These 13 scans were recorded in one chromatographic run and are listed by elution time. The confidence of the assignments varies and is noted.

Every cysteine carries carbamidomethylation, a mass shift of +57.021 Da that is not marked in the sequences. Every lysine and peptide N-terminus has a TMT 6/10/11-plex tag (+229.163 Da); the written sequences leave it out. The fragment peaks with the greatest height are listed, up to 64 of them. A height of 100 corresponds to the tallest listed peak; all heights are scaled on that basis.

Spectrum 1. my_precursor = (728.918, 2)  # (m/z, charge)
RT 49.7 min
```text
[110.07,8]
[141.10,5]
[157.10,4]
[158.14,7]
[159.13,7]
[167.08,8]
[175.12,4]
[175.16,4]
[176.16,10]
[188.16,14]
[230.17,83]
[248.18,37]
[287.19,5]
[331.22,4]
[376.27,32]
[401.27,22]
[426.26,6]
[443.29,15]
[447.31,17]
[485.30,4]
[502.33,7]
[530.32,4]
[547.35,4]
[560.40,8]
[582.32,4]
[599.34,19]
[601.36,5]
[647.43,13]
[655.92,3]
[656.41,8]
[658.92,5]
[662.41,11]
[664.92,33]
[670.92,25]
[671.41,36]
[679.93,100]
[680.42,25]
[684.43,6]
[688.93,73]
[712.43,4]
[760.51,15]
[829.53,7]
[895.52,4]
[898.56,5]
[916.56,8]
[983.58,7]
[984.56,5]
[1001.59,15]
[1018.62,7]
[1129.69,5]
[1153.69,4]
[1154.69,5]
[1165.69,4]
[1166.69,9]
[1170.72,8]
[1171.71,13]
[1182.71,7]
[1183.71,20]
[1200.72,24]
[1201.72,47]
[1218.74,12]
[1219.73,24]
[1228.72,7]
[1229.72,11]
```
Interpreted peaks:
y1: 376.27
y2: 447.31
y3: 560.40
y4: 647.43
y5: 760.51
b1: 287.19
b2: 443.29
b3: 530.32
y6-H3PO4: 829.53
y7-H3PO4: 916.56
b2-NH3: 426.26
b4-H3PO4: 599.34
b5-H3PO4: 712.43
b8-H3PO4: 983.58
a3: 502.33
parent-H3PO4^2: 679.93
whole tag: 230.17
Best candidate: GRSS[Phospho]LSLAK
How sure: high
Modified residues: phosphorylation on S4; Elemental formula: C54[13C]8H112N15[15N]2O20P; Taxon: Homo sapiens; Residues the ladder does not order: none

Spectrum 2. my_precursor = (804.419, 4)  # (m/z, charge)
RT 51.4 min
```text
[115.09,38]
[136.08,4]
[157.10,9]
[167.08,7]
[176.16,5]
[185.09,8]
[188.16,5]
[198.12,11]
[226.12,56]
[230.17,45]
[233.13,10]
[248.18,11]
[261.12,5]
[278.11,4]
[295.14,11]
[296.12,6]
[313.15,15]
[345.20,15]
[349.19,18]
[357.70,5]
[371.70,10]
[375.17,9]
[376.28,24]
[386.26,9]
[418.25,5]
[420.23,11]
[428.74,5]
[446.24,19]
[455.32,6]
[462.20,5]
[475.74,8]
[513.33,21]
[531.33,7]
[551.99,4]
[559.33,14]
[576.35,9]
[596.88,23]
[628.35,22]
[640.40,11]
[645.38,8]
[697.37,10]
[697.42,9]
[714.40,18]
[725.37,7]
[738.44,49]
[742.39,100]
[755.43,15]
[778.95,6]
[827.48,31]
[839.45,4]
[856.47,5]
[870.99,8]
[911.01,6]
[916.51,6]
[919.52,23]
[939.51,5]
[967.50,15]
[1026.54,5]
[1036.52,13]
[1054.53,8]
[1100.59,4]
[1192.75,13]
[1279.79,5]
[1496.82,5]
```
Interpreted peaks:
y1: 376.28
y2: 513.33
y4: 738.44
y6: 1192.75
y6^2: 596.88
y7: 1279.79
y7^2: 640.40
y8^2: 697.42
y9^2: 778.95
y10^2: 827.48
y10^3: 551.99
y11^2: 870.99
y12^2: 919.52
b1: 345.20
b2: 446.24
b3: 559.33
y12-NH3^2: 911.01
b4-H3PO4: 628.35
b5-H3PO4: 742.39
b6-H3PO4: 839.45
b7-H3PO4: 967.50
b8-H3PO4: 1054.53
a2: 418.25
a3: 531.33
int(SP-CO): 157.10
int(SP-H2O): 167.08
int(SP): 185.09
int(PQ-CO): 198.12
int(PQ): 226.12
int(PY-CO): 233.13
int(PY): 261.12
int(YN): 278.11
int(PQS-H2O): 295.14
int(PQS): 313.15
int(PYN): 375.17
int(PK): 455.32
int(SPYN): 462.20
int(PYNSPK): 916.51
Y immonium: 136.08
whole tag: 230.17
Best candidate: DTLS[Phospho]NPQSPQPSPYNSPKPQHK
How sure: high
Modified residues: phosphorylation on S4; Elemental formula: C130[13C]12H224N34[15N]3O45P; Taxon: Homo sapiens; Residues the ladder does not order: S4-Q10, P17-K18, P19-Q20

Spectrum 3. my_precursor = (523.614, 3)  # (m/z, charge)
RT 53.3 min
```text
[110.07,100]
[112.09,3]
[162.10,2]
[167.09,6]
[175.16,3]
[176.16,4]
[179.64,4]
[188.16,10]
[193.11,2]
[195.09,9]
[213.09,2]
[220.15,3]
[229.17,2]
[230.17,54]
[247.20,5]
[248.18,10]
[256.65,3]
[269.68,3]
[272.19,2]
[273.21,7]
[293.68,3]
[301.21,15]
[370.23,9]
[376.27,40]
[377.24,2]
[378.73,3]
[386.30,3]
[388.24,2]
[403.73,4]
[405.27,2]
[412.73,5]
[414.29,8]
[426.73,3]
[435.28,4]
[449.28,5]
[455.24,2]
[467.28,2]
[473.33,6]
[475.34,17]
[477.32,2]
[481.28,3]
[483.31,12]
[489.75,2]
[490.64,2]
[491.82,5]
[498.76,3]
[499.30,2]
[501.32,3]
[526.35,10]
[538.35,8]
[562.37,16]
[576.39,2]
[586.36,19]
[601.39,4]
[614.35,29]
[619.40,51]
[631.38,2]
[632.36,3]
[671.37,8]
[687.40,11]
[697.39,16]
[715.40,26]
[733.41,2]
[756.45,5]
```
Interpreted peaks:
y1: 376.27
y2: 475.34
y3: 562.37
y4: 619.40
y5: 756.45
y5^2: 378.73
b1: 301.21
b2: 414.29
b3: 501.32
b4: 632.36
y4-H2O: 601.39
b3-H2O: 483.31
b4-H2O: 614.35
b5-H3PO4: 715.40
b6-H3PO4^2: 426.73
b7-H3PO4^2: 455.24
b8-H3PO4^2: 498.76
a1: 273.21
a2: 386.30
a3: 473.33
int(HG-CO): 167.09
int(HG): 195.09
H immonium: 110.07
whole tag: 230.17
Best candidate: ALSMT[Phospho]HGSVK
How sure: medium
Competing matches: ALS[Phospho]MTHGSVK - very low
Same sequence; the site is what is uncertain.
Taxon: Homo sapiens

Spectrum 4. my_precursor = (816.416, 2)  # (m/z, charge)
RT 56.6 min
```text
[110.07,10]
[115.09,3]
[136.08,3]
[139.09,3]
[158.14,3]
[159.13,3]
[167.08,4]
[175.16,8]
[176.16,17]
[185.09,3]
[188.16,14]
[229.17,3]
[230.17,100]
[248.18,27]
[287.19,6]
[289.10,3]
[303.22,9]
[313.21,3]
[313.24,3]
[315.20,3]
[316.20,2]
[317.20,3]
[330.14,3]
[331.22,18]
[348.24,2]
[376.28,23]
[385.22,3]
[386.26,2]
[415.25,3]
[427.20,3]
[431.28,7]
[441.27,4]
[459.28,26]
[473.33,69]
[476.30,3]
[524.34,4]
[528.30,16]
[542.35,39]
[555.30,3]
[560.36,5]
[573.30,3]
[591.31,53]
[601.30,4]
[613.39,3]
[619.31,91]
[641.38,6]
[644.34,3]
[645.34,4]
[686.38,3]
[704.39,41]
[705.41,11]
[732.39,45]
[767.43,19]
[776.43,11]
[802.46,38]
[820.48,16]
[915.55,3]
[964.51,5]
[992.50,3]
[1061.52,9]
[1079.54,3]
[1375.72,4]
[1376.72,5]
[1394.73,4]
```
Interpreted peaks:
y1: 376.28
y2: 473.33
b1: 331.22
b2: 459.28
b3: 619.31
b4: 732.39
b6: 992.50
y3-H3PO4: 542.35
y4-H3PO4: 705.41
y5-H3PO4: 802.46
y6-H3PO4: 915.55
b2-H2O: 441.27
b3-H2O: 601.30
b7-H3PO4: 1061.52
a1: 303.22
a2: 431.28
a3: 591.31
a4: 704.39
a6: 964.51
parent-H3PO4^2: 767.43
int(QC): 289.10
Y immonium: 136.08
whole tag: 230.17
Best candidate: TQCIPYS[Phospho]PK
How sure: high
Modified residues: phosphorylation on S7; Elemental formula: C64[13C]8H117N14[15N]2O22PS; Taxon: Homo sapiens; Residues the ladder does not order: P5-Y6

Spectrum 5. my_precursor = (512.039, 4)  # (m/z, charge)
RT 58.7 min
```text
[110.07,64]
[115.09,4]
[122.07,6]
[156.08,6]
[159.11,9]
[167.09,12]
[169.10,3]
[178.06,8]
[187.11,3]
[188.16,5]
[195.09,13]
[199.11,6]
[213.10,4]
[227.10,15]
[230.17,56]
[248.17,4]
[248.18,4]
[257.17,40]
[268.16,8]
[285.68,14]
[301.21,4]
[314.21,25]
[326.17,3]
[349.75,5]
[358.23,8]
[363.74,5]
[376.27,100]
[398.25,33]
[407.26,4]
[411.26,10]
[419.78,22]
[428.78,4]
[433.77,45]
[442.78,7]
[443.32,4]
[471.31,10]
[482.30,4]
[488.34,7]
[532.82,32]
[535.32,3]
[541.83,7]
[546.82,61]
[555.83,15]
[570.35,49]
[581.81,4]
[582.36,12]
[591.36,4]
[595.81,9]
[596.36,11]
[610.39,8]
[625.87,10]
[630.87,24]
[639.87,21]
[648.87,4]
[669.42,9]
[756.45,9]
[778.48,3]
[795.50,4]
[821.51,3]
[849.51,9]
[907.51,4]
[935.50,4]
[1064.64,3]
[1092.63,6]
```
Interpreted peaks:
y1: 376.27
y2^2: 257.17
y3: 570.35
y3^2: 285.68
y4: 669.42
y5: 756.45
b1: 301.21
b2: 358.23
b3: 471.31
b4^2: 314.21
b5^2: 363.74
b9^2: 595.81
b4-NH3: 610.39
b6-H3PO4: 795.50
b6-H3PO4^2: 398.25
b7-H3PO4^2: 433.77
b8-H3PO4^2: 482.30
b9-H3PO4: 1092.63
b9-H3PO4^2: 546.82
b10-H3PO4^2: 596.36
b11-H3PO4^2: 639.87
a3: 443.32
int(VS-CO): 159.11
int(GH-CO): 167.09
int(AP): 169.10
int(VS): 187.11
int(GH): 195.09
int(PE-CO): 199.11
int(PE): 227.10
int(PEV): 326.17
H immonium: 110.07
whole tag: 230.17
Best candidate: AGLRVS[Phospho]APEVSVGHK
How sure: high
Modified residues: phosphorylation on S6; Elemental formula: C81[13C]8H152N23[15N]2O27P; Taxon: Homo sapiens; Residues the ladder does not order: S6-E9

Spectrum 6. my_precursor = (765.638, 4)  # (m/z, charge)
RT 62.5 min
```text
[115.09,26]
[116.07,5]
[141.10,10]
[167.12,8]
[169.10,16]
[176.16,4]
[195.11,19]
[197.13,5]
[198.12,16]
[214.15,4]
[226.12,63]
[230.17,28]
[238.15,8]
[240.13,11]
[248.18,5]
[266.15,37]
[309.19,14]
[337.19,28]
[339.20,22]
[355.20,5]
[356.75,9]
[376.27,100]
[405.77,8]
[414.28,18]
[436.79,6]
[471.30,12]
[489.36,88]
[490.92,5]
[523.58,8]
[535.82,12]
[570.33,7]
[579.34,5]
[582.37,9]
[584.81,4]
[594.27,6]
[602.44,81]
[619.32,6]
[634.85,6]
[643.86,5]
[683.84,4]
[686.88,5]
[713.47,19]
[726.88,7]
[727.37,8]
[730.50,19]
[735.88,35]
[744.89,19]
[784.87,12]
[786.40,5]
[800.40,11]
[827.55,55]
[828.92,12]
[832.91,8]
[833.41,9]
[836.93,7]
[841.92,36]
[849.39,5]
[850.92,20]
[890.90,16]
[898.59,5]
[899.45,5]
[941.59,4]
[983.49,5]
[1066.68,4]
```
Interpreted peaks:
y1: 376.27
y2: 489.36
y3: 602.44
y4: 730.50
y5: 827.55
y5^2: 414.28
y6: 898.59
y8: 1066.68
y9^2: 582.37
b3^2: 436.79
b5^2: 584.81
y4-NH3: 713.47
y5-NH3^2: 405.77
b4-H3PO4: 941.59
b4-H3PO4^2: 471.30
b5-H3PO4^2: 535.82
b6-H3PO4^2: 579.34
b6-H2O^2: 619.32
b7-H3PO4^2: 643.86
b7-H2O^2: 683.84
b9-H3PO4^2: 784.87
b10-H3PO4^2: 849.39
int(PA-CO): 141.10
int(PP-CO): 167.12
int(PA): 169.10
int(PP): 195.11
int(PQ-CO): 198.12
int(PQ): 226.12
int(PAA): 240.13
int(PPA): 266.15
int(PPAA): 337.19
int(PQL): 339.20
whole tag: 230.17
Best candidate: KRES[Phospho]ESES[Phospho]DETPPAAPQLIK
How sure: low
Competing matches: KRES[Phospho]ES[Phospho]ESDETPPAAPQLIK - very low; KRES[Phospho]ESESDET[Phospho]PPAAPQLIK - very low
Same sequence; the site is what is uncertain.
Taxon: Homo sapiens

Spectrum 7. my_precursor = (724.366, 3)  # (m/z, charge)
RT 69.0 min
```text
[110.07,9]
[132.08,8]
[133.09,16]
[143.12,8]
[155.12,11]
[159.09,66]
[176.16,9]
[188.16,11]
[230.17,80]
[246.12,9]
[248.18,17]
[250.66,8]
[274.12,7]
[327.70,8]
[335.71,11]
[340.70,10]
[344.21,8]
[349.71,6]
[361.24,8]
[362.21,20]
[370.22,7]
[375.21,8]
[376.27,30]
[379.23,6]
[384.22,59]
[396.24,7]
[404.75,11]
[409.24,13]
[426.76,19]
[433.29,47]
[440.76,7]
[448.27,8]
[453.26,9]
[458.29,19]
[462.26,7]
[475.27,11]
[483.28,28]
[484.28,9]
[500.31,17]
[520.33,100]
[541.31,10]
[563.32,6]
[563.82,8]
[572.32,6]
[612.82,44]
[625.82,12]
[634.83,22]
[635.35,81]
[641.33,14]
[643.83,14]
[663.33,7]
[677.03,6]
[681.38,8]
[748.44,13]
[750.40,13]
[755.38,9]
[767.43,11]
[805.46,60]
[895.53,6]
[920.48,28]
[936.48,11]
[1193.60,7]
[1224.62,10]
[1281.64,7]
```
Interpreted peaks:
y1: 376.27
y2: 433.29
y3: 520.33
y4: 635.35
y5: 748.44
y6: 805.46
y7: 920.48
y9: 1193.60
b1: 344.21
b2: 500.31
b2^2: 250.66
b4^2: 349.71
b2-NH3: 483.28
b4-NH3: 681.38
b4-H2O^2: 340.70
b5-H3PO4: 767.43
b5-H3PO4^2: 384.22
b6-H3PO4^2: 440.76
b7-H3PO4^2: 484.28
b9-H3PO4^2: 634.83
int(SW-CO): 246.12
int(SW): 274.12
W immonium: 159.09
whole tag: 230.17
Best candidate: NRPTS[Phospho]ISWDGLDSGK
How sure: fairly high
Competing matches: NRPT[Phospho]SISWDGLDSGK - very low
Same sequence; the site is what is uncertain.
Modified residues: phosphorylation on S5; Elemental formula: C85[13C]8H150N23[15N]2O32P; Taxon: Homo sapiens; Residues the ladder does not order: P3-T4, S5-I6, S7-W8

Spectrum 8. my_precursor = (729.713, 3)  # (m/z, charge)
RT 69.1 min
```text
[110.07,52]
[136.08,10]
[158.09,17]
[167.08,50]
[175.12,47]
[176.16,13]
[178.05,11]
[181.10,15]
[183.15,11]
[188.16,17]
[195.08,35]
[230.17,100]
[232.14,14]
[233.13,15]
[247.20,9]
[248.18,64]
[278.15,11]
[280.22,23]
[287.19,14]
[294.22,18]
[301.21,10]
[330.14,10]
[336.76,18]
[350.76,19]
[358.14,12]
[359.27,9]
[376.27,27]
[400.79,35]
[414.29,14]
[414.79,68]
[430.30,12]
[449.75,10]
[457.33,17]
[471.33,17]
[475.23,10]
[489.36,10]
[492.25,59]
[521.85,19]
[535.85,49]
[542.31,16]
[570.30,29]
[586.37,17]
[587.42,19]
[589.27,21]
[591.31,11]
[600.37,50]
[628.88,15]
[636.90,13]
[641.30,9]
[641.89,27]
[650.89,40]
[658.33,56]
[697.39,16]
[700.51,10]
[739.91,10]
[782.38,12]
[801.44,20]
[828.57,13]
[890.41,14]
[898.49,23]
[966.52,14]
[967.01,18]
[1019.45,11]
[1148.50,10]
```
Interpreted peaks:
y1: 175.12
y2: 232.14
y4: 492.25
b1: 587.42
b1^2: 294.22
b2: 700.51
b2^2: 350.76
b3: 828.57
b3^2: 414.79
b4^2: 471.33
b5^2: 535.85
b6^2: 600.37
b7^2: 650.89
y1-NH3: 158.09
y4-NH3: 475.23
y6-H3PO4: 658.33
y8-H3PO4: 890.41
y9-H3PO4: 1019.45
y10-H3PO4: 1148.50
b7-H2O^2: 641.89
Y immonium: 136.08
whole tag: 230.17
Best candidate: KLQLEETMPS[Phospho]PYGR
How sure: high
Modified residues: phosphorylation on S10; Elemental formula: C88[13C]8H158N21[15N]2O30PS; Taxon: Homo sapiens; Residues the ladder does not order: M8-S10, P11-Y12

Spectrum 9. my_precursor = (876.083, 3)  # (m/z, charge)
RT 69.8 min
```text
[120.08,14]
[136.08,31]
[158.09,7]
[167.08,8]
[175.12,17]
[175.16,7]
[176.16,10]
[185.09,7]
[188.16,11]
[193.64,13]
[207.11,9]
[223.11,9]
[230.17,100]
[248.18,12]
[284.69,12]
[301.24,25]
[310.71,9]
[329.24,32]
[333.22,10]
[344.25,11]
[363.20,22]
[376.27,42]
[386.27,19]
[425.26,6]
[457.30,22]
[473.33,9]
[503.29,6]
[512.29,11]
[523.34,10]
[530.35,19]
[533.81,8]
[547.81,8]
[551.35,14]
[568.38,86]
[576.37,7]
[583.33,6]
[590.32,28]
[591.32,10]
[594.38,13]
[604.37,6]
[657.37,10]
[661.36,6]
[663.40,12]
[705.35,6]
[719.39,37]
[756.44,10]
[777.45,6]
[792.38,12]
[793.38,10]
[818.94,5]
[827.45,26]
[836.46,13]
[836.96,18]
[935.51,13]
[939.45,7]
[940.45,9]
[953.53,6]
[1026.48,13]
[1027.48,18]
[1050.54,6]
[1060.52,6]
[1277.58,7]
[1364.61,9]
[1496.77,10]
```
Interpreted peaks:
y1: 175.12
y3: 363.20
y5: 590.32
y6: 705.35
y7: 792.38
y8: 939.45
y9: 1026.48
b1: 386.27
b1^2: 193.64
y1-NH3: 158.09
b3-H3PO4: 568.38
b3-H3PO4^2: 284.69
b4-H3PO4^2: 333.22
b6-H3PO4^2: 425.26
b8-H3PO4^2: 512.29
b9-H3PO4^2: 547.81
b10-H3PO4^2: 583.33
F immonium: 120.08
Y immonium: 136.08
whole tag: 230.17
Best candidate: RLS[Phospho]PPSSSAASSYSFSDLNSTR
How sure: high
Modified residues: phosphorylation on S3; Elemental formula: C105[13C]4H174N30[15N]O42P; Taxon: Homo sapiens; Residues the ladder does not order: L2-Y13, L18-N19, S20-T21

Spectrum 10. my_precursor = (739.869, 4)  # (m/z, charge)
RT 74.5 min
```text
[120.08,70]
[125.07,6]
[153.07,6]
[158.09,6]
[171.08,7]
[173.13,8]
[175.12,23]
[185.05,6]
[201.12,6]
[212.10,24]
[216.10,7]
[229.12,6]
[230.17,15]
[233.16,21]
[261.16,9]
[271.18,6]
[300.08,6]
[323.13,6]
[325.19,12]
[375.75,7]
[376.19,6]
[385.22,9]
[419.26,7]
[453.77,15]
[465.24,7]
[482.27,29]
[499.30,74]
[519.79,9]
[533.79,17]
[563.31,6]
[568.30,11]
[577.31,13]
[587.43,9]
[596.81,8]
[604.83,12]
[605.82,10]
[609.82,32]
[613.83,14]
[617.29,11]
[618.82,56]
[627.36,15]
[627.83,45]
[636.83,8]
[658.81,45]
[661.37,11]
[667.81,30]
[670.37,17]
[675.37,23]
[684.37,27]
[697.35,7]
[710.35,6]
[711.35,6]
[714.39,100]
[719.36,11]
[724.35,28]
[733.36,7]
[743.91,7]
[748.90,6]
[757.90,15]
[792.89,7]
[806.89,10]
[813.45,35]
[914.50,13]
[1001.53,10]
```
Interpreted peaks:
y1: 175.12
y4: 499.30
y5: 627.36
y6: 714.39
y7: 813.45
y8: 914.50
y9: 1001.53
b1: 587.43
b2^2: 375.75
b3^2: 419.26
b8^2: 733.36
b9^2: 806.89
y1-NH3: 158.09
y2-NH3: 271.18
y3-NH3: 385.22
y4-NH3: 482.27
y6-NH3: 697.35
b4-H3PO4^2: 453.77
b5-H3PO4^2: 533.79
b6-H3PO4^2: 577.31
b6-H2O^2: 617.29
b7-H3PO4^2: 627.83
b7-H2O^2: 667.81
b8-H3PO4^2: 684.37
b8-H2O^2: 724.35
b9-H3PO4^2: 757.90
int(TV-CO): 173.13
int(TV): 201.12
int(PN): 212.10
int(SQ): 216.10
int(LD): 229.12
int(IF-CO): 233.16
int(IF): 261.16
int(PNL): 325.19
int(FLD): 376.19
F immonium: 120.08
whole tag: 230.17
Best candidate: KYSS[Phospho]CSTIFLDDSTVSQPNLR
How sure: medium
Competing matches: KYS[Phospho]SCSTIFLDDSTVSQPNLR - very low
Same sequence; the site is what is uncertain.
Taxon: Homo sapiens

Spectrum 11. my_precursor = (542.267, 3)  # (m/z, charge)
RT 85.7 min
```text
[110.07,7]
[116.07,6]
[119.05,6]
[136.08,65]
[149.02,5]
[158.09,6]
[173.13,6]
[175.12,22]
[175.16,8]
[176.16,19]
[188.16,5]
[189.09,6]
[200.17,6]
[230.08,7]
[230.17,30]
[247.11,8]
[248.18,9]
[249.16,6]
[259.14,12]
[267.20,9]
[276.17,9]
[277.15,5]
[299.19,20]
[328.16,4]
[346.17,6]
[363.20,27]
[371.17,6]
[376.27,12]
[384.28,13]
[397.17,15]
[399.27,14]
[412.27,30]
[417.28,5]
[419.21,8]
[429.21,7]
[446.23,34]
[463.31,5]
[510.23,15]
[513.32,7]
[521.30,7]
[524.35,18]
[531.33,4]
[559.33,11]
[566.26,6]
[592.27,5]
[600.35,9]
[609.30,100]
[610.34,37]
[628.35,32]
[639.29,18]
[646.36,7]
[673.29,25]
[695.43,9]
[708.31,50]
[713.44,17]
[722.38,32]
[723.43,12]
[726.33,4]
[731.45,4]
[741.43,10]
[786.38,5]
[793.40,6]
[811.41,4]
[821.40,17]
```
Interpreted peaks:
y1: 175.12
y2: 276.17
y3: 363.20
y4: 510.23
y5: 673.29
y6: 786.38
b1: 397.17
b3: 639.29
b4: 726.33
y1-NH3: 158.09
y2-NH3: 259.14
y3-NH3: 346.17
y4-CH4SO: 446.23
y4-NH3^2: 247.11
y5-CH4SO: 609.30
y6-CH4SO: 722.38
b2-H3PO4: 412.27
b4-H3PO4: 628.35
b4-H2O: 708.31
b5-H3PO4: 741.43
b5-H2O: 821.40
int(ST): 189.09
int(IY-CO): 249.16
int(IY): 277.15
Y immonium: 136.08
whole tag: 230.17
Best candidate: S[Phospho]LESLIYM[Oxidation]STR
How sure: high
Modified residues: phosphorylation on S1 and oxidation on M8; Elemental formula: C64[13C]4H115N15[15N]O25PS; Taxon: Homo sapiens; Residues the ladder does not order: L2-E3

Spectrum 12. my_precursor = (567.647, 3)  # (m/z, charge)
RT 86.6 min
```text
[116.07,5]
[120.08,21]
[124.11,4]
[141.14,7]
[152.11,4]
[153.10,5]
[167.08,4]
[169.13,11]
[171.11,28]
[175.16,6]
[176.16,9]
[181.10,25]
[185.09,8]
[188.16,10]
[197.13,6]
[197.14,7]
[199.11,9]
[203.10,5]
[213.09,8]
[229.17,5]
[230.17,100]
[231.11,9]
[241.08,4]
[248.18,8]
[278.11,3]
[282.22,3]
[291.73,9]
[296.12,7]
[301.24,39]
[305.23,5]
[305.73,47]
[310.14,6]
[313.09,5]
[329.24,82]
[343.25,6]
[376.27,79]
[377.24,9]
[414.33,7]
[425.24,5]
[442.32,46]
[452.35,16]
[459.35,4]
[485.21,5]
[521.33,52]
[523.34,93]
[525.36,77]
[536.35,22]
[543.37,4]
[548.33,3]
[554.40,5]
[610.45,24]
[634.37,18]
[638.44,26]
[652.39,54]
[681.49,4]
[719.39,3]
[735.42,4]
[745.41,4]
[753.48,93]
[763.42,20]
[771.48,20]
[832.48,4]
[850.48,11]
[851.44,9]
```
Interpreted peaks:
y1: 376.27
y2: 523.34
y3: 652.39
y5: 850.48
b1: 329.24
b2: 442.32
b5: 851.44
y3-H2O: 634.37
y4-H2O: 735.42
y5-H2O: 832.48
b3-H3PO4: 525.36
b4-H3PO4: 638.44
b5-H3PO4: 753.48
a1: 301.24
a2: 414.33
int(PT-CO): 171.11
int(PT-H2O): 181.10
int(DP-CO): 185.09
int(PT): 199.11
int(DP): 213.09
F immonium: 120.08
whole tag: 230.17
Best candidate: VLT[Phospho]IDPTEFK
How sure: high
Modified residues: phosphorylation on T3; Elemental formula: C70[13C]8H128N13[15N]2O24P; Taxon: Homo sapiens; Residues the ladder does not order: T3-D5, P6-T7

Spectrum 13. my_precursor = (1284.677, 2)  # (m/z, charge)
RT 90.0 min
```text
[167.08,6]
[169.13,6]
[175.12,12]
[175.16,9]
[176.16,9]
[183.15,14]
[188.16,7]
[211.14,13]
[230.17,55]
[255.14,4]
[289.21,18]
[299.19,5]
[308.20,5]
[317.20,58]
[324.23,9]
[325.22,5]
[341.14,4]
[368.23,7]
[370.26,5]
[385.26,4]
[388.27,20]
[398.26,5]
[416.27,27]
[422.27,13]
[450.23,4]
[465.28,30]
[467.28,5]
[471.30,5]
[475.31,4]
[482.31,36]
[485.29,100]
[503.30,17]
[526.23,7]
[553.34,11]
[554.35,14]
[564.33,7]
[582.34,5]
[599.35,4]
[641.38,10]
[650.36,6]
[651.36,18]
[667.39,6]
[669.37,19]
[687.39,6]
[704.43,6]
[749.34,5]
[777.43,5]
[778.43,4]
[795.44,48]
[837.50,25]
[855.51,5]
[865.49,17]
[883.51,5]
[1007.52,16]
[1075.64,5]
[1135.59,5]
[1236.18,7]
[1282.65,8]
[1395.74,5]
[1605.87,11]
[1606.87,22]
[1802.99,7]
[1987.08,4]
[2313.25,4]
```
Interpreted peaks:
y1: 175.12
y3: 385.26
y4: 482.31
y5: 553.34
y6: 667.39
y7: 795.44
y9: 1007.52
y10: 1135.59
y11: 1282.65
y12: 1395.74
y14: 1605.87
b1: 317.20
b2: 416.27
b3: 503.30
y3-NH3: 368.23
y4-NH3: 465.28
y6-NH3: 650.36
b2-H2O: 398.26
b3-H2O: 485.29
b4-H2O: 582.34
b5-H3PO4: 669.37
b5-H2O: 749.34
b7-H3PO4: 865.49
b9-H3PO4: 1075.64
a1: 289.21
a2: 388.27
a3: 475.31
int(PL-CO): 183.15
int(PL): 211.14
int(PPI): 308.20
int(PLL): 324.23
int(QPD): 341.14
int(PLLF): 471.30
int(PDQNA): 526.23
int(PLLFQ): 599.35
whole tag: 230.17
Best candidate: SVSPS[Phospho]PVPLLFQPDQNAPPIR
How sure: medium
Competing matches: SVS[Phospho]PSPVPLLFQPDQNAPPIR - very low
Same sequence; the site is what is uncertain.

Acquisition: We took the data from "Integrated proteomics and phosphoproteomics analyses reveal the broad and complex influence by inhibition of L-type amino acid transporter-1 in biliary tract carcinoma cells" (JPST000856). The biological source of the sample is Homo sapiens. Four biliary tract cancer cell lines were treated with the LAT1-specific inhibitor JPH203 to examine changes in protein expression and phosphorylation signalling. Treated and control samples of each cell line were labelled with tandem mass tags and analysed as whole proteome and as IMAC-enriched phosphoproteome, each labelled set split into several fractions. Experimental condition: strain: KKU-213; material: biliary tract cancer cells; extract: IMAC phosphopeptide enrichment. The peptides come from proteins digested with trypsin. Instrument of acquisition: Q Exactive.